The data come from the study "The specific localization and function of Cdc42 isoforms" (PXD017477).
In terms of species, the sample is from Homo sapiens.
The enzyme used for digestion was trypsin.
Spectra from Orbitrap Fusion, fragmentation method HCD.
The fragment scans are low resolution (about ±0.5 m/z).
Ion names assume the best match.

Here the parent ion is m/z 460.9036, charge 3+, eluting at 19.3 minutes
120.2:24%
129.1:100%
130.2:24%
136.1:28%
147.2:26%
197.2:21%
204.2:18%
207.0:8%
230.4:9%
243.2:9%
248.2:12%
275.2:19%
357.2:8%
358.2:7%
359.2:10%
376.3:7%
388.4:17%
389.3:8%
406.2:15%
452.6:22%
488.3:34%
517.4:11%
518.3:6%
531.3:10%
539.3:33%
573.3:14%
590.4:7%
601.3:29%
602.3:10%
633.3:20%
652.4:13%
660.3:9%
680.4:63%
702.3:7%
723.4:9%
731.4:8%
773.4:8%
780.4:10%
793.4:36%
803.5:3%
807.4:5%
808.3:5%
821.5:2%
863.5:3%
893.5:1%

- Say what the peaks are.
  147.2 y1 +K
275.2 y2 +K
633.3 y5 +DEN
780.4 y6 +F
893.5 y7 +L
357.2 b3 +ERA
488.3 b4 +M
601.3 b5 +L
863.5 b7 +FD
129.1 y1-H2O
539.3 y9-H2O++
731.4 b6-NH3
120.2 immonium F
602.3 b5 isotope

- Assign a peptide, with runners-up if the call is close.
  ERAMLFDENKK, almost certain, 98%

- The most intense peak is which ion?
  The ion at m/z 129.1 is y1-H2O, corresponding to the last residue (K), charge 1+ after loss of water.